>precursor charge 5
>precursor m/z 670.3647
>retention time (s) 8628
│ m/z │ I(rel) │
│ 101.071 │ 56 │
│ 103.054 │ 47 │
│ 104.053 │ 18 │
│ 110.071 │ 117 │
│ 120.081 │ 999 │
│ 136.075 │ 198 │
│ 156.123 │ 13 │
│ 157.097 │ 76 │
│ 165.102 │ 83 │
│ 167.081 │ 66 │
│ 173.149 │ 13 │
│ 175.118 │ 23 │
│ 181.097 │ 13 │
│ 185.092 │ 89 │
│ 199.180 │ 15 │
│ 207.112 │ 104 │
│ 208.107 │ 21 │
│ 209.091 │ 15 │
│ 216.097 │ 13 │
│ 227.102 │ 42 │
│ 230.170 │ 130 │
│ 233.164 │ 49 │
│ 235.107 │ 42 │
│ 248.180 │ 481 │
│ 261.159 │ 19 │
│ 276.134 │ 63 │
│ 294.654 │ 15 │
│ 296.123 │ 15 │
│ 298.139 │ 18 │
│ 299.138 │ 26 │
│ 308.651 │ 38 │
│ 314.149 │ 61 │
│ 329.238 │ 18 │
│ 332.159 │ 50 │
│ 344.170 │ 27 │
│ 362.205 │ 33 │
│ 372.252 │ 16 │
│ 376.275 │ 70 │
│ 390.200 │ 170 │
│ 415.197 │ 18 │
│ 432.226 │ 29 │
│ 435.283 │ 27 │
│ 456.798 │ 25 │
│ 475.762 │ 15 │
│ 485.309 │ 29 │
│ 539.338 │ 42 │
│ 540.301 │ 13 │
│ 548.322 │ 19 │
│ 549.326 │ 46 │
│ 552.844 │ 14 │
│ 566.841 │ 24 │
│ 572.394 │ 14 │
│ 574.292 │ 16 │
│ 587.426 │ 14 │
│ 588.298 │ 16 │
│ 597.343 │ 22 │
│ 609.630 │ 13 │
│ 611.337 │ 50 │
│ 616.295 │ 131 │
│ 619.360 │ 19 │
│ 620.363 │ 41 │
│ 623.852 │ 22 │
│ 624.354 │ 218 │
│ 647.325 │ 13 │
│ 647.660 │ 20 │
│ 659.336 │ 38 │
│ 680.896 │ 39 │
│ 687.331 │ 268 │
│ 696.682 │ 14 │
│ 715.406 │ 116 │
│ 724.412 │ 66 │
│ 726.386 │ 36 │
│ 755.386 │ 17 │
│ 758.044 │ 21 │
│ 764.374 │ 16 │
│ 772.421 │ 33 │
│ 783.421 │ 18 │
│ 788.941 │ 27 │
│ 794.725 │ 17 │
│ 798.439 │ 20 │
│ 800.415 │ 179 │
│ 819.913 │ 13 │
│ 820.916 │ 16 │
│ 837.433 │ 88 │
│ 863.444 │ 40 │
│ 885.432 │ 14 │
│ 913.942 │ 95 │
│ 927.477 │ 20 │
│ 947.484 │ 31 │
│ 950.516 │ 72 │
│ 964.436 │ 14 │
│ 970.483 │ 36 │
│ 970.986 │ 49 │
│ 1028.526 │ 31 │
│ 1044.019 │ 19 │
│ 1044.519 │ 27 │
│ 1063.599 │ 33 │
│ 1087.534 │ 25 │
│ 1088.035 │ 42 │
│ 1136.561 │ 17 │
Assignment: (tmt)-K(tmt)PVEGYDISFLITNFHTEQMYK(tmt)
Match confidence: 99%
Next best: none found
Modified residues: a TMT 6/10/11-plex tag on the N-terminus, a TMT 6/10/11-plex tag on K1 and a TMT 6/10/11-plex tag on K22
Molecular formula: C147[13C]12H242N31[15N]3O42S
Calculated monoisotopic mass: 3346.7880 Da
Matched intensity: 39%
Cleavages seen: 14 of 21
From protein: Actin-related protein 2/3 complex subunit 4 (Arpc4, P59999)
Location: 107-128
Assignments: [(101.071, "Q immonium"), (104.053, "M immonium"), (110.071, "H immonium"), (120.081, "F immonium"), (136.075, "Y immonium"), (230.170, "tag ion"), (376.275, "y1+"), (456.798, "b4++"), (485.309, "b5++"), (539.338, "y2+"), (566.841, "b6++"), (574.292, "y7-H2O++"), (587.426, "b1+"), (624.354, "b7++"), (680.896, "b8++"), (715.406, "b9-H2O++"), (724.412, "b9++"), (764.374, "y10++"), (788.941, "b10-H2O++"), (798.439, "y4+"), (820.916, "y11++"), (927.477, "y5+"), (1028.526, "y6+")]

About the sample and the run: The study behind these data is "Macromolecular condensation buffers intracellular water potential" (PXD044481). The sample derives from Mus musculus. Sample details: material: primary lung fibroblasts; tmt channels: control, hypoosmotic, hyperosmotic, low temperature, high temperature (duplicates) mixed in one run. The digesting enzyme was trypsin. Spectra were acquired by HCD fragmentation; the instrument was Q Exactive.